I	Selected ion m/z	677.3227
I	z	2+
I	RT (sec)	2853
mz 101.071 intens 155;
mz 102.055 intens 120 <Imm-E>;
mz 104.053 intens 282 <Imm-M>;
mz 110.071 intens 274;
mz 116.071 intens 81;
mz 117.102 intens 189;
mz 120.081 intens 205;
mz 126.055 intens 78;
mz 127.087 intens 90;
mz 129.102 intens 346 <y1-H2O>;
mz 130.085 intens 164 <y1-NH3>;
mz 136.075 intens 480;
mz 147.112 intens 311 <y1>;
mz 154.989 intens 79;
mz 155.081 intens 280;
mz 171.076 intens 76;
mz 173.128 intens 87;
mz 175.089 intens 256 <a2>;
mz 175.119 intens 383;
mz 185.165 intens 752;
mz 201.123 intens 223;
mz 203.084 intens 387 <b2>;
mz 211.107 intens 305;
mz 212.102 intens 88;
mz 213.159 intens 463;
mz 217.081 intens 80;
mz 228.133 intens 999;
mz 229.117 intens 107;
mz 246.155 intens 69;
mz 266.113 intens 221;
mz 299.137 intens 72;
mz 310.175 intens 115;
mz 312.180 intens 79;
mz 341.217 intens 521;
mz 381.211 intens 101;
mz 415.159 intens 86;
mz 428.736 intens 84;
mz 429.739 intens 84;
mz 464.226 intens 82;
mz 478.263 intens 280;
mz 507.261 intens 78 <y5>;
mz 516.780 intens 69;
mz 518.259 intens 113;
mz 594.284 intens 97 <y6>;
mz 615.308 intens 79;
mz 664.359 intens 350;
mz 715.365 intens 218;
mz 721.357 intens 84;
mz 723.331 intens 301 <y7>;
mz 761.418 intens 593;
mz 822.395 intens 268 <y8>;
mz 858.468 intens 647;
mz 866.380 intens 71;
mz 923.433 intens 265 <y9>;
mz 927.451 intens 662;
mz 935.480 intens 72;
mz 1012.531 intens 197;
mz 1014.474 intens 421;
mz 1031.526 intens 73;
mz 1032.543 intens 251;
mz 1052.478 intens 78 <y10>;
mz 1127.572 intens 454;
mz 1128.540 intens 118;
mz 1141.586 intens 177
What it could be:
* VCVETVESGAMTK (99%)
PTMs: none
Formula: C55H96N14O21S2
Theoretical neutral mass: 1352.6316 Da
Bonds covered: 8 of 12
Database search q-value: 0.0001
From protein: Isocitrate dehydrogenase [NADP], mitochondrial (IDH2, P48735)
Organism: Homo sapiens
Measured neutral mass: 1352.631 Da
Likely co-fragmented peptide: VQISPDSGGLPER, charge 2, m/z 677.85; its peaks: y1 175.119, b2 228.133, b3 341.217, y7 715.365, y9 927.451, y10 1014.474

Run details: Sample organism: Homo sapiens. The sample: material: brain tissue, Brodmann area 39; extract: sarkosyl-insoluble fraction; clinical group: progressive supranuclear palsy. Proteolysis: trypsin. The peptide ions were fragmented by HCD; the mass spectrometer was Q Exactive HF.